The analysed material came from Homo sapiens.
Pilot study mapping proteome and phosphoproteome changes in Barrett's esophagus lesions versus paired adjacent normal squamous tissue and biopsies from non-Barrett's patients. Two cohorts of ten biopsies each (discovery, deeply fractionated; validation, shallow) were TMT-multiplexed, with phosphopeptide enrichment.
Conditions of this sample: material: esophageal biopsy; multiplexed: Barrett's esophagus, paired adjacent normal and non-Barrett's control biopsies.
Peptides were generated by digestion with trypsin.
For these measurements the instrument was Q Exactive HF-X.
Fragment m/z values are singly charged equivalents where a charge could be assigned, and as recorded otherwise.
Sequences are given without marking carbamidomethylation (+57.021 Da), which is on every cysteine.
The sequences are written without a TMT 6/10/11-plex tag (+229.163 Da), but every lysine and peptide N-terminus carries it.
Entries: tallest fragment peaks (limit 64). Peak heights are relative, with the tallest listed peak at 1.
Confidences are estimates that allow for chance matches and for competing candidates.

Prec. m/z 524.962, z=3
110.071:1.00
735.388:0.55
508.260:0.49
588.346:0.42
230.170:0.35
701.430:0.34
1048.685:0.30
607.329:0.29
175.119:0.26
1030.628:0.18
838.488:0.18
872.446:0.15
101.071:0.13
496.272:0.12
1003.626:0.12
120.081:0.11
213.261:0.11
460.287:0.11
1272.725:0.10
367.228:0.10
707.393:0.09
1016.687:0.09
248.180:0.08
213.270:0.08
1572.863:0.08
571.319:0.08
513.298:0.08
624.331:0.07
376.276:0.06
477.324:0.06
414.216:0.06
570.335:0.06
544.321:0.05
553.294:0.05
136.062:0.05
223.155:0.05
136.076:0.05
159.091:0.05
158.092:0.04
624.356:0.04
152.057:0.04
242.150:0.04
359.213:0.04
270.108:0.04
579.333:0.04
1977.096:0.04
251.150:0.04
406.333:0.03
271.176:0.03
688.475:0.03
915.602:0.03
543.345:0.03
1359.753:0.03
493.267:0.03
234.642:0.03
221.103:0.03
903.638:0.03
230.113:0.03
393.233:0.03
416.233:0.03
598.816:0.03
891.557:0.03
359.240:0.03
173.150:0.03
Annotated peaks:
mz,ion
175.12,y(1)
359.24,y(3)
460.29,y(4)
588.35,y(5)
701.43,y(6)
838.49,y(7)
393.23,b(1)
508.26,b(2)
607.33,b(3)
735.39,b(4)
872.45,b(5)
493.27,b(6)^2
158.09,y(1)-NH3
271.18,y(2)-NH3
570.34,y(5)-H2O
571.32,y(5)-NH3
598.82,b(8)-H2O^2
579.33,a(3)
707.39,a(4)
1572.86,precursor
223.16,int(HL-CO)
230.11,int(QT)
242.15,int(LQ)
251.15,int(HL)
101.07,imm Q
110.07,imm H
136.08,imm Y
230.17,intact tag
Rank 1: YDVQHLQTALR, confident
Modifications: only the fixed ones
Chemical formula: C67[13C]4H114N19[15N]O20
Calculated mass: 1571.8623 Da
Bond coverage: 9 of 10
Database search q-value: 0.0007
Neutral mass: 1571.864 Da
Residues the ladder does not order: A9-L10